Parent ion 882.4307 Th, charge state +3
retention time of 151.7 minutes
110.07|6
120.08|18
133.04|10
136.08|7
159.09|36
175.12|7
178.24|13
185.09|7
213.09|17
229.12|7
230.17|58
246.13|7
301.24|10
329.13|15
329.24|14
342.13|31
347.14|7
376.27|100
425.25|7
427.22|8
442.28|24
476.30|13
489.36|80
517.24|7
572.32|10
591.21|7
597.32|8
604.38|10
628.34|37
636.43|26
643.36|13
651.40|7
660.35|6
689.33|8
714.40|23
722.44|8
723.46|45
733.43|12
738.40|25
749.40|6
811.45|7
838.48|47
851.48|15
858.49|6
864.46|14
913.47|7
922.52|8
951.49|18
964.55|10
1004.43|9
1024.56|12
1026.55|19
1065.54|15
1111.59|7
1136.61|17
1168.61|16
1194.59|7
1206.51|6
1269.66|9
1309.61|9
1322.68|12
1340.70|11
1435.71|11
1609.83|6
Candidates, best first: {"VSC[Carbamidomethyl]LGVTDDGMAVATGSWDSFLK[TMT6plex]": "confident"}
Elemental formula: C112[13C]4H182N27[15N]O38S2 | Precursor mass error: -0.5 ppm | Residues the ladder does not order: V1-C3, L4-G5, V6-G10, M11-A12
Ions assigned: Imm-F at 120.08; Imm-C(cam) at 133.04; Imm-W at 159.09; whole tag at 230.17; b3-H2O at 329.13; b3 at 347.14; y1 at 376.27; y2 at 489.36; b5 at 517.24; y3 at 636.43; y4 at 723.46; y5 at 838.48; b10 at 1004.43; y6 at 1024.56; y7 at 1111.59; y8 at 1168.61; b12 at 1206.51; y9 at 1269.66; y10-H2O at 1322.68; y10 at 1340.70

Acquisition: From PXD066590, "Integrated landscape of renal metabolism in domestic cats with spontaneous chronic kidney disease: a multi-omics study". Taxon: Felis catus. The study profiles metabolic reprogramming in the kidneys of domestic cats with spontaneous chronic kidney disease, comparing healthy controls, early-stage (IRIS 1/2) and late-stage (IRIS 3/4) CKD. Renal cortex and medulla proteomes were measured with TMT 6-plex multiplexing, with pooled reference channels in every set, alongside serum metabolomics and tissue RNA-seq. Conditions of this sample: material: kidney cortex. Peptides were produced with trypsin as the protease. Run on Orbitrap Fusion Lumos.